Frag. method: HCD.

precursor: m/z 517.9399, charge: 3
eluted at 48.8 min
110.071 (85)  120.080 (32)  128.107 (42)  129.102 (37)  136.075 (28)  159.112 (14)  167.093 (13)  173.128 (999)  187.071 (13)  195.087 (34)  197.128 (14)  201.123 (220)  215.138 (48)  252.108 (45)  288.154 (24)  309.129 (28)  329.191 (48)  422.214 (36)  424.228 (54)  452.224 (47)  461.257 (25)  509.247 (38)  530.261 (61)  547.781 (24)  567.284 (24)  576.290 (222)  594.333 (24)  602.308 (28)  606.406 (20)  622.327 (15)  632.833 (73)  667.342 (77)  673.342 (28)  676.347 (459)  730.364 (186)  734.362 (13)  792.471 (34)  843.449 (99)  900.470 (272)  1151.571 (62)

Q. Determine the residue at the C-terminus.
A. Arginine, symbol R.

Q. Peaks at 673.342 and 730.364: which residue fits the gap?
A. Gap of 57.022 observed, consistent with residue mass 57.021 for glycine (G).

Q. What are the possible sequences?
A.
1) TVSIGGHGLGAC[+57.0215]LGPR | almost certain, 99%

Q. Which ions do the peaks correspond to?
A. 329.191 is y3 | 602.308 is y5 | 673.342 is y6 | 730.364 is y7 | 843.449 is y8 | 900.470 is y9 | 547.781 is y11^2 | 1151.571 is y12 | 576.290 is y12^2 | 632.833 is y13^2 | 676.347 is y14^2 | 201.123 is b2 | 288.154 is b3 | 667.342 is y14-H2O^2 | 173.128 is a2 | 167.093 is internal GH-CO | 195.087 is internal GH | 252.108 is internal GGH | 309.129 is internal GGHG | 110.071 is immonium H

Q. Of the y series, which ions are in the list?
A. y3, y5, y6, y7, y8, y9, y11, y12, y13 and y14.

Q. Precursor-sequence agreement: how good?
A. Theoretical m/z 517.9402; mass error -0.6 ppm.

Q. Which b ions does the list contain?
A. b2 and b3.

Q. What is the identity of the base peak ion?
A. The peak at m/z 173.128 is assigned to a2, which represents the first 2 residues (TV), charge 1+, minus CO.